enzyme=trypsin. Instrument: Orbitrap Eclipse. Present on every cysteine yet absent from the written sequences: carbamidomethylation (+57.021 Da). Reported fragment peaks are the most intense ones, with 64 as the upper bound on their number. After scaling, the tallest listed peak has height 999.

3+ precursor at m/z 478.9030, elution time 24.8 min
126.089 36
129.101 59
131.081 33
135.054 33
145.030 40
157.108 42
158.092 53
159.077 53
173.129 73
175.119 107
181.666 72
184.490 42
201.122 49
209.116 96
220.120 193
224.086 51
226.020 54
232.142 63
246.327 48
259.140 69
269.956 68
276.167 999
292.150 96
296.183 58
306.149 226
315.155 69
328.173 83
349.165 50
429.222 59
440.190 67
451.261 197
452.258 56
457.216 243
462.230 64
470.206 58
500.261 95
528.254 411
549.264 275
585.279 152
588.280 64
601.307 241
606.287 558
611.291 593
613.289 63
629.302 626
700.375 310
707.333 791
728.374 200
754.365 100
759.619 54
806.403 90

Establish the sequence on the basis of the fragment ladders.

The uncharged mass of the precursor at m/z 478.9030 (3+) is 1433.687 Da.

The y ladder begins at 19.018 (water plus a proton) and is read from the C-terminus:
y1 175.119: +156.101 = R
y2 276.167: +101.048 = T
y(n) 462.230: +186.063 = perhaps W, or A + D, or E + G (order unknown)
y(n) 549.264: +87.034 = S
y(n) 606.287: +57.023 = G
y(n) 707.333: +101.046 = T
y(n) 806.403: +99.070 = V
From the final y ion to the whole peptide (MH+): 628.29 = a stretch of undetermined residues

Series: b; read from: N-terminus; start: a proton (1.007):
b(n) 328.173: +327.166 = a stretch of undetermined residues
b(n) 457.216: +129.043 = E
b(n) 528.254: +71.038 = A
b(n) 629.302: +101.048 = T
b(n) 728.374: +99.072 = V

What the steps support is <327.166>EATVTGS<186.063>TR; they leave the rest open.

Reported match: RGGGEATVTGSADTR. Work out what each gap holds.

RGGG accounts for the 327.166 gap (calc. 327.166).
AD accounts for the 186.063 gap (calc. 186.064).
Total: 1433.686 Da calculated, 1433.687 Da from the precursor.

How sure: confident, 99%
Peak labels: int TG-CO 131.081, y(1)-H2O 157.108, y(1)-NH3 158.092, int TG 159.077, int TV-CO 173.129, y(1) 175.119, int TV 201.122, y(2)-NH3 259.140, y(2) 276.167, b(7)-H2O++ 306.149, b(7)++ 315.155, b(4) 328.173, a(5) 429.222, b(5)-NH3 440.190, b(5) 457.216, y(4) 462.230, a(6) 500.261, b(6) 528.254, y(5) 549.264, y(6)-H2O 588.280, a(7) 601.307, y(6) 606.287, y(13)++ 611.291, b(7) 629.302, a(8) 700.375, y(7) 707.333, b(8) 728.374, y(8) 806.403